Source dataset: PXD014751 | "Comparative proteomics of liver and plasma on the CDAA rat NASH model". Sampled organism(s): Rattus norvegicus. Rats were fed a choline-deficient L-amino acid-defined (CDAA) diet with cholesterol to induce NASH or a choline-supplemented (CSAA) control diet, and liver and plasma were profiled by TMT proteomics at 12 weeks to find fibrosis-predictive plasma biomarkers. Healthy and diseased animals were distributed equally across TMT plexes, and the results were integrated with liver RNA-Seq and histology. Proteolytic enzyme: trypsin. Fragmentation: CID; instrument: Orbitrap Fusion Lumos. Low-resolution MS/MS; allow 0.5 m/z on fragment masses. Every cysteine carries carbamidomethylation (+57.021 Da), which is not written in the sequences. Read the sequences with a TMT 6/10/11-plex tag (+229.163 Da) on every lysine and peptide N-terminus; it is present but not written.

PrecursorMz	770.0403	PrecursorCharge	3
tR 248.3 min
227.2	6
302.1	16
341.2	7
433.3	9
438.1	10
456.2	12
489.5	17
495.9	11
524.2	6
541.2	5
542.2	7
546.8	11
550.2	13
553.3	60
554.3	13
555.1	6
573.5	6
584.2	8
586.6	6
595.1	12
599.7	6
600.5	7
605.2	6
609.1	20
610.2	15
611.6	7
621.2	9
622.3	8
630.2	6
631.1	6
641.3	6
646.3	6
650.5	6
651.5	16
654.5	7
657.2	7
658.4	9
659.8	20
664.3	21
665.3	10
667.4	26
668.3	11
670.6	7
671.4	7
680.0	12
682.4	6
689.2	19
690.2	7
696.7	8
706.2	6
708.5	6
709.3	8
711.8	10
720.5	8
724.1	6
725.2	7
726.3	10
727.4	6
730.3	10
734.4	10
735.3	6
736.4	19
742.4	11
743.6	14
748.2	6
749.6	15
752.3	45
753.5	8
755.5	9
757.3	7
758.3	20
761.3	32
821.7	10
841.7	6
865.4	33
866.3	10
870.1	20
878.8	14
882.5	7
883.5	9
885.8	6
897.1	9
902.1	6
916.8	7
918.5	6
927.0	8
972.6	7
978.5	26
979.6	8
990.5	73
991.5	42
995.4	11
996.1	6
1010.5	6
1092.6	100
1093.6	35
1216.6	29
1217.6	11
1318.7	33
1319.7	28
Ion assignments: 1092.6: b7, 990.5: y10, 553.3: y5, 991.5: y10 iso1, 1093.6: b7 iso1, 865.4: b5, 1318.7: b9, 1216.6: y12, 1319.7: b9 iso1, 978.5: b6, 667.4: y7, 659.8: b9++, 736.4: b4, 302.1: y2, 554.3: y5 iso1, 456.2: y4, 1217.6: y12 iso1, 668.3: y7 iso1, 866.3: b5 iso1, 821.7: b12++, 979.6: b6 iso1, 927.0: b15++, 341.2: y3-H2O
Peptide matches:
1. DFPFELNPEPPEGGPPGPW	0.99
Intensity explained: 45%
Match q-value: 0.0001
Taxon: Rattus norvegicus
Neutral mass: 2307.099 Da
Termini: one end was not made by the enzyme